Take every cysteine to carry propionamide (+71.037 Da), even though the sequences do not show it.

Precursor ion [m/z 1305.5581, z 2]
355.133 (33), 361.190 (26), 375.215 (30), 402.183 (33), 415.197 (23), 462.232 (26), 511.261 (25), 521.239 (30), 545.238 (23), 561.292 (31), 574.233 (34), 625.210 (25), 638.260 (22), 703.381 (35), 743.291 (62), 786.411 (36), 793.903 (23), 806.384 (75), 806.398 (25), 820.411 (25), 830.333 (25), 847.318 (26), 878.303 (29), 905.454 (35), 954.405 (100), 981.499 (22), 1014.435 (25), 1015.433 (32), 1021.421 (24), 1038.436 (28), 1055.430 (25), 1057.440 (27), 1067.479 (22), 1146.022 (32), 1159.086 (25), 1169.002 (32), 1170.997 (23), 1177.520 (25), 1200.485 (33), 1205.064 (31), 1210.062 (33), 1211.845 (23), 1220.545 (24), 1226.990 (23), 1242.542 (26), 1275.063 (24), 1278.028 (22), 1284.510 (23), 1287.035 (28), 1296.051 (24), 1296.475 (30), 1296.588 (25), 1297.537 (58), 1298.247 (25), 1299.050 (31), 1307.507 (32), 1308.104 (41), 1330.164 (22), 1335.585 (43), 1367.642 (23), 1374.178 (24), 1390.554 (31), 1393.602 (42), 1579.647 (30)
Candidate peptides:
1. VCQEM(ox)YLTYGDGEEVGGMWVEK - strong, 90%
Mods: oxidation on M5; Chemical formula: C113H168N26O39S3; Theoretical neutral mass: 2609.1124 Da; Precursor error: -4.1 ppm; Bonds covered: 7 of 21; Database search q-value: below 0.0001; Protein: Cytoplasmic dynein 1 heavy chain 1 (DYNC1H1, Q14204); Position in protein: 2185-2206; Species: Homo sapiens
Assignments: 402.183 [b3]; 415.197 [int(WVE)]; 806.384 [y7]; 905.454 [y8]; 954.405 [b7]; 1038.436 [b8-NH3]; 1169.002 [y20++]; 1220.545 [y11]; 1335.585 [y12]; 1390.554 [b11]

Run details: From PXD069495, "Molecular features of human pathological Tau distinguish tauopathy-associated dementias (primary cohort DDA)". Derived from Homo sapiens. Experimental condition: material: cerebral cortex; clinical group: chronic traumatic encephalopathy; extract: sarkosyl-insoluble fraction. The digest was prepared with trypsin. MS used: timsTOF Pro.